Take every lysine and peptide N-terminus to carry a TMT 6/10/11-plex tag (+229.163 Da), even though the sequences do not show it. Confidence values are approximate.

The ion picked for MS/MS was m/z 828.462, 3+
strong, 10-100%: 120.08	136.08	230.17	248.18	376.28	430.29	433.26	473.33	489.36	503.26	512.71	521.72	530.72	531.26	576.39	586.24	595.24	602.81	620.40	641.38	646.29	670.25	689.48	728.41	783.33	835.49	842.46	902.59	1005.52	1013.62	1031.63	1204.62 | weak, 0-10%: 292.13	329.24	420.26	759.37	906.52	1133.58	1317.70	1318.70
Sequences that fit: {"VTPNSNYQALIFANTFPK": "confident"}
Mods: only the fixed ones | Elemental formula: C110[13C]8H181N25[15N]2O31 | Monoisotopic mass: 2482.3626 Da | Cleavages seen: 14 of 17 | Precursor neutral mass: 2482.364 Da | Residues the ladder does not order: P3-N4, I11-F12, N14-T15
Interpreted peaks: [(473.33, "y2"), (376.28, "y1"), (230.17, "tag ion"), (842.46, "b6"), (136.08, "imm Y"), (430.29, "b2"), (641.38, "b4"), (1005.52, "b7"), (620.40, "y3"), (120.08, "imm F"), (1204.62, "b9"), (728.41, "b5"), (835.49, "y5"), (329.24, "b1"), (1133.58, "b8"), (1318.70, "b10 isotope"), (292.13, "int YQ"), (1317.70, "b10"), (906.52, "y6")]

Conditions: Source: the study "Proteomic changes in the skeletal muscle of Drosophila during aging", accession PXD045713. Species: Drosophila melanogaster. Sample details: run type: fraction series; strain: w1118; material: thorax (skeletal muscle), male; mixed conditions: age 1 week and 8 weeks; fraction: 11. Cleaved with trypsin. Mass spectrometer: Orbitrap Fusion. Fragmentation method: HCD.